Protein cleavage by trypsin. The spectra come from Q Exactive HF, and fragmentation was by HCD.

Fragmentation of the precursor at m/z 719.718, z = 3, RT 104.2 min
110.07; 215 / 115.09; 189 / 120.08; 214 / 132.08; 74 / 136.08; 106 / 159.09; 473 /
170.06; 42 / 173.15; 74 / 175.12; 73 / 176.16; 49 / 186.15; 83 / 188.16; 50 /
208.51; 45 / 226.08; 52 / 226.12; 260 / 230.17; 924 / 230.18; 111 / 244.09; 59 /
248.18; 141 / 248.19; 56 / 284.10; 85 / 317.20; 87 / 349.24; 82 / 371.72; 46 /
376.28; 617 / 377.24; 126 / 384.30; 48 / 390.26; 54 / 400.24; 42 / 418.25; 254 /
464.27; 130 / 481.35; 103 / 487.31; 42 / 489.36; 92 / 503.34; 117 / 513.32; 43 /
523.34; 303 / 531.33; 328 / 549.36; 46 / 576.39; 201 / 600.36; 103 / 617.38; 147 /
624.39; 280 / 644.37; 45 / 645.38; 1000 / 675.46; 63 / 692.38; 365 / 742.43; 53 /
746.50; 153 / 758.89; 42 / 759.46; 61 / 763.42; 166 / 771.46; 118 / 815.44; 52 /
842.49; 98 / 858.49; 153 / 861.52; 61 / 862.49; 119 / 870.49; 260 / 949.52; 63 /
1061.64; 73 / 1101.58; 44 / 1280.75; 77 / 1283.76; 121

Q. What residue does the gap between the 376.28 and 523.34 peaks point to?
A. Gap 147.06: phenylalanine (F), residue mass 147.07.

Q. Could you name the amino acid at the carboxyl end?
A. Lysine, symbol K.

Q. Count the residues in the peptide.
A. 14 residues in total.

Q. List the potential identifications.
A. [TMT6plex]-STLNPQWNESFTFK[TMT6plex], 0.99

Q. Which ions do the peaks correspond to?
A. 120.08 (imm. F); 159.09 (imm. W); 226.08 (NE-H2O internal); 226.12 (PQ internal); 230.17 (whole tag); 244.09 (NE internal); 317.20 (b1); 376.28 (y1); 390.26 (a2); 400.24 (b2-H2O); 418.25 (b2); 503.34 (a3); 513.32 (b3-H2O); 523.34 (y2); 531.33 (b3); 617.38 (a4); 624.39 (y3); 645.38 (b4); 742.43 (b5); 771.46 (y4); 842.49 (a6); 858.49 (y5); 870.49 (b6); 1101.58 (y7)

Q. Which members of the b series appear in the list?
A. b1, b2, b3, b4, b5 and b6.

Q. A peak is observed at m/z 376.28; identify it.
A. m/z 376.28, ion y1, the last residue (K), charge 1+.

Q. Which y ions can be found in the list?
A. y1, y2, y3, y4, y5 and y7.

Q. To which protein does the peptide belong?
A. Protein kinase C alpha type (PRKCA, P17252), residues 217 to 230.